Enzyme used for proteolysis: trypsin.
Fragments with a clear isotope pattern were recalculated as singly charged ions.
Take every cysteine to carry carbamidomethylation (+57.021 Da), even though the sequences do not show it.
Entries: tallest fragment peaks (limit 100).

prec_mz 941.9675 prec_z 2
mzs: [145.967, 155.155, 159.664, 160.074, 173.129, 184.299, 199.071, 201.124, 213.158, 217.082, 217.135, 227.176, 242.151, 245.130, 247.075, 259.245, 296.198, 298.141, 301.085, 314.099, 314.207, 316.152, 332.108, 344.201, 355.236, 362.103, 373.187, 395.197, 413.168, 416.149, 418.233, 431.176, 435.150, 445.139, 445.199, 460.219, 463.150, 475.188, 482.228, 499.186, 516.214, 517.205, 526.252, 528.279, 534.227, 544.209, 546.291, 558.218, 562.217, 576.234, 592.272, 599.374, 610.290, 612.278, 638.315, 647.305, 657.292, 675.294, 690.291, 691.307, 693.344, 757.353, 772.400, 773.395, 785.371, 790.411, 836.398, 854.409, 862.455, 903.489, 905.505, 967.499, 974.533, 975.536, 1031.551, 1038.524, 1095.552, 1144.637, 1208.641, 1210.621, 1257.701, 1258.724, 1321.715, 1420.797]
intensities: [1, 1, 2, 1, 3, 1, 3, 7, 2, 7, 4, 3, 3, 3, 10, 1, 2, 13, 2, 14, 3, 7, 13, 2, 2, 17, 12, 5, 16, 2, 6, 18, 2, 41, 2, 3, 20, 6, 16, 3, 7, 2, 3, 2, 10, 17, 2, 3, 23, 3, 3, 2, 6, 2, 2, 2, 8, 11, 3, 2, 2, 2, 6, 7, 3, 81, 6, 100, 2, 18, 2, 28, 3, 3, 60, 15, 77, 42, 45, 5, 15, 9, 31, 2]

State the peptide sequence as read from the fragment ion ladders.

Precursor m/z 941.9675 at 2+ works out to 1881.920 Da neutral mass.

y series, reading in from the C-terminus, initial value water plus a proton (19.018):
y ion 395.197: +376.179 = an unassigned stretch
y ion 482.228: +87.031 = S
y ion 610.290: +128.062 = Q
y ion 757.353: +147.063 = F
y ion 854.409: +97.056 = P
y ion 967.499: +113.090 = L/I
y ion 1038.524: +71.025 = A
y ion 1095.552: +57.028 = G
y ion 1208.641: +113.089 = L/I
y ion 1321.715: +113.074 = L/I
y ion 1420.797: +99.082 = V
MH+ - last y ion: 462.13 = an unassigned stretch

We read the b series from the N-terminus, starting from a proton (1.007):
b2 247.075: +246.068 = perhaps D + M (order unknown)
b3 362.103: +115.028 = D
b4 463.150: +101.047 = T
b5 562.217: +99.067 = V
b6 675.294: +113.077 = L/I

Together the steps give <246.068>DTVLLGALPFQS<376.179>, with each open stretch written as its mass. Each L may be isoleucine.

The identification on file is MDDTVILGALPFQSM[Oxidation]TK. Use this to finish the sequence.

- MD: calculated 246.067, observed 246.068
- M[Oxidation]TK: calculated 376.178, observed 376.179
Whole peptide: calculated 1881.922 Da, measured 1881.920.

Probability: 99%
Identified fragments: 854.409 [y_7] | 790.411 [y_7-CH4SO] | 1095.552 [y_10] | 1031.551 [y_10-CH4SO] | 1208.641 [y_11] | 1144.637 [y_11-CH4SO] | 445.139 [b_4-H2O] | 1321.715 [y_12] | 967.499 [y_8] | 562.217 [b_5] | 463.150 [b_4] | 431.176 [internal DDTV] | 903.489 [y_8-CH4SO] | 544.209 [b_5-H2O] | 362.103 [b_3] | 482.228 [y_4] | 1038.524 [y_9] | 314.099 [internal DDT-H2O] | 298.141 [internal DTV-H2O] | 332.108 [internal DDT] | 373.187 [internal PFQ] | 675.294 [b_6] | 247.075 [b_2] | 534.227 [a_5] | 657.292 [b_6-H2O] | 316.152 [internal DTV] | 217.082 [internal DT] | 201.124 [internal TV] | 610.290 [y_5] | 418.233 [y_4-CH4SO] | 836.398 [y_7-H2O] | 395.197 [y_3] | 217.135 [internal PF-CO] | 460.219 [internal PFQS] | 242.151 [internal LGA] | 975.536 [y_9-CH4SO M+1] | 592.272 [y_5-H2O] | 974.533 [y_9-CH4SO] | 245.130 [internal PF] | 173.129 [internal TV-CO] | 314.207 [internal TVI] | 227.176 [internal IL] | 199.071 [internal DT-H2O] | 355.236 [internal ILGA] | 647.305 [a_6] | 546.291 [y_5-CH4SO] | 1420.797 [y_13] | 757.353 [y_6] | 296.198 [internal TVI-H2O]